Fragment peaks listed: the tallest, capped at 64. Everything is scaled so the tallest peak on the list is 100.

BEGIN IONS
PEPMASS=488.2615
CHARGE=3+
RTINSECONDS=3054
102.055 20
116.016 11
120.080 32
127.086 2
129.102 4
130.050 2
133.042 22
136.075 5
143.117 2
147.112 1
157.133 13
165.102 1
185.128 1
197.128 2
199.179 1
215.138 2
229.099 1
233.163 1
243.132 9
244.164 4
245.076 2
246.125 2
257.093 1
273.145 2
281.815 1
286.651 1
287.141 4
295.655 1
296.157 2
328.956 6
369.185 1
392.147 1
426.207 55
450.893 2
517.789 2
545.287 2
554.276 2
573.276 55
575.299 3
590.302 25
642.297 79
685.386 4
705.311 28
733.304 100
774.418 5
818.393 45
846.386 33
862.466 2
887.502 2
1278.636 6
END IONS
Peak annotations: [(147.112, "y1"), (244.164, "y2"), (774.418, "y6"), (887.502, "y7"), (517.789, "y8^2"), (575.299, "y9^2"), (1278.636, "y10"), (185.128, "b2"), (129.102, "y1-H2O"), (296.157, "b3-H2O"), (157.133, "a2"), (102.055, "imm(E)"), (120.080, "imm(F)"), (136.075, "imm(Y)")]
Best candidate: ALEDFLYRPNPK (90%)
PTMs: none
Matched intensity: 16%
Backbone bonds with an ion: 7 of 11
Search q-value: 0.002
Neutral mass: 1461.763 Da
Stretches of unproven order: A1-L2, Y7-N10

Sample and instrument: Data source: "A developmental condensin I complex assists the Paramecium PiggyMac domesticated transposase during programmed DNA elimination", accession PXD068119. The sample derives from Paramecium tetraurelia. Enzyme: trypsin. Mass spectrometer: timsTOF Pro 2.